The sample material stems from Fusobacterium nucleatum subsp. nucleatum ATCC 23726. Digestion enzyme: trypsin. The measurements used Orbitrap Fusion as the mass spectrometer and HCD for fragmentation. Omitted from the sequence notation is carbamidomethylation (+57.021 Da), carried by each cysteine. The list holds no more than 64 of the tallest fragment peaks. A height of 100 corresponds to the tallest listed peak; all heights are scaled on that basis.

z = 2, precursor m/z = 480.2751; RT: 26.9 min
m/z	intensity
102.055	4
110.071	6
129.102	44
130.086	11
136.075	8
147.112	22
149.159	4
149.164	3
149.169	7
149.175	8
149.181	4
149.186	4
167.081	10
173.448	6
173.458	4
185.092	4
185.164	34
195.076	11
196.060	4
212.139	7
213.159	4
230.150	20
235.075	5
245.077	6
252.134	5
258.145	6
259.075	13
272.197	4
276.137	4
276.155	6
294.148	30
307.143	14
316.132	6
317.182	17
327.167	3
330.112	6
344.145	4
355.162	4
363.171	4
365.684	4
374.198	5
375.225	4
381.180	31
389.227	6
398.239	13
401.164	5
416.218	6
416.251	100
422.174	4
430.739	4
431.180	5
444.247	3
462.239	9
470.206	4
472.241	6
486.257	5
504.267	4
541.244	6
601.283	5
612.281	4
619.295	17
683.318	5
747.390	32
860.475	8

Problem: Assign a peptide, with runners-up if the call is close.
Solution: {"VIKDEVEK": "99%"}

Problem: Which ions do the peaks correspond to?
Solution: 147.112 [y1]; 276.155 [y2]; 375.225 [y3]; 504.267 [y4]; 619.295 [y5]; 747.390 [y6]; 374.198 [y6++]; 860.475 [y7]; 430.739 [y7++]; 213.159 [b2]; 129.102 [y1-H2O]; 130.086 [y1-NH3]; 258.145 [y2-H2O]; 486.257 [y4-H2O]; 601.283 [y5-H2O]; 365.684 [y6-NH3++]; 185.164 [a2]; 344.145 [DEV internal]; 472.241 [KDEV internal]; 102.055 [imm E]
Likely also present: EM(ox)AAAYCK, charge 2, m/z 480.20; its peaks: 307.143 [y2]; 470.206 [y3]; 541.244 [y4]; 612.281 [y5]; 683.318 [y6]